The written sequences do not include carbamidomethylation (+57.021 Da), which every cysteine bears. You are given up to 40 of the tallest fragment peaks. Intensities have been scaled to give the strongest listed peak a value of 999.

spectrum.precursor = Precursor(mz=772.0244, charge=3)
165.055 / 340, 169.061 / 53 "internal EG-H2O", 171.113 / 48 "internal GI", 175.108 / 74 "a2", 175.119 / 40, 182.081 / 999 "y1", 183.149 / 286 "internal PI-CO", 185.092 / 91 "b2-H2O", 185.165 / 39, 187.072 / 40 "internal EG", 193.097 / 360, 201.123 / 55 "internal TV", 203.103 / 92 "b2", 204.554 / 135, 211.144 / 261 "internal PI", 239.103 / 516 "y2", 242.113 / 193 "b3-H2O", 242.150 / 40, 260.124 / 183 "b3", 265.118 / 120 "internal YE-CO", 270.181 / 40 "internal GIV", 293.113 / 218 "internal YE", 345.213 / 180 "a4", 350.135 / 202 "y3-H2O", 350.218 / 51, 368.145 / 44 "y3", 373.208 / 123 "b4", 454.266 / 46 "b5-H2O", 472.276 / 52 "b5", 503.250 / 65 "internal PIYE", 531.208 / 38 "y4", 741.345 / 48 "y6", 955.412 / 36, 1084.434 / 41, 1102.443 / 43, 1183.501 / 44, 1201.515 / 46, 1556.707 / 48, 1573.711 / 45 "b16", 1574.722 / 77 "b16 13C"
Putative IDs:
#1 TTGIVM[Oxidation]DSGDGVSHTVPIYEGY (confidence 80%)
#2 TTGIVMDSGDGVSH[Oxidation]TVPIYEGY (confidence 10%)
The doubt is over which residue is modified.
Observed mass: 2313.051 Da

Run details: The protease used was trypsin. These spectra were measured on Q Exactive.